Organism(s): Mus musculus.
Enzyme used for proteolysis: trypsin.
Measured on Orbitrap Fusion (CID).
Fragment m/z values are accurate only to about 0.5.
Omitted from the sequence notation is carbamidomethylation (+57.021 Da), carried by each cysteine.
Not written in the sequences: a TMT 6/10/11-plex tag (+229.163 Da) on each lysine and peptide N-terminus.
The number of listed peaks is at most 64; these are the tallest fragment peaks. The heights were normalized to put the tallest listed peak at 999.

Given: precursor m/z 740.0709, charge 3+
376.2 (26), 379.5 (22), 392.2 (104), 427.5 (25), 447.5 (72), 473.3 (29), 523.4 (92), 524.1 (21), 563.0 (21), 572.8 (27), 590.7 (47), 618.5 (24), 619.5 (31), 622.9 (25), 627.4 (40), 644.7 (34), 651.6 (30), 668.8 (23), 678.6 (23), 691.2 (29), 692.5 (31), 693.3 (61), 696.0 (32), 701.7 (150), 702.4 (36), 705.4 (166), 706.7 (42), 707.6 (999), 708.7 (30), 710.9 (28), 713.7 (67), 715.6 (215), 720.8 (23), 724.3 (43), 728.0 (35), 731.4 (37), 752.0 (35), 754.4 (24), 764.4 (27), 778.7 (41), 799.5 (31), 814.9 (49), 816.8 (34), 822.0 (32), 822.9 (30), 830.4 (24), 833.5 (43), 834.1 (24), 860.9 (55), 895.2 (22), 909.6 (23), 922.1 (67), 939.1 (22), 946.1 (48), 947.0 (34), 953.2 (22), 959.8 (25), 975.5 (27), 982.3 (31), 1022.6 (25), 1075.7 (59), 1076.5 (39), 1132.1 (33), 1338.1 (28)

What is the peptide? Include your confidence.
* IKT[+79.9663]FDELEQEAK (0.98)

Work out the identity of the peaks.
707.6 prec-H3PO4 3+
392.2 b3-H3PO4 2+
523.4 b5-H3PO4 2+
447.5 y2
922.1 b11 2+
1075.7 y7
833.5 y5
644.7 b7-H3PO4 2+
822.0 b9 2+
710.9 y10-H3PO4 2+
376.2 y1

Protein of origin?
Ankyrin-2 (Ank2, Q8C8R3), residues 2554 to 2565.

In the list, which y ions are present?
y1, y2, y5 and y7.

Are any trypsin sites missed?
No cut occurred after K2, so the count is 1.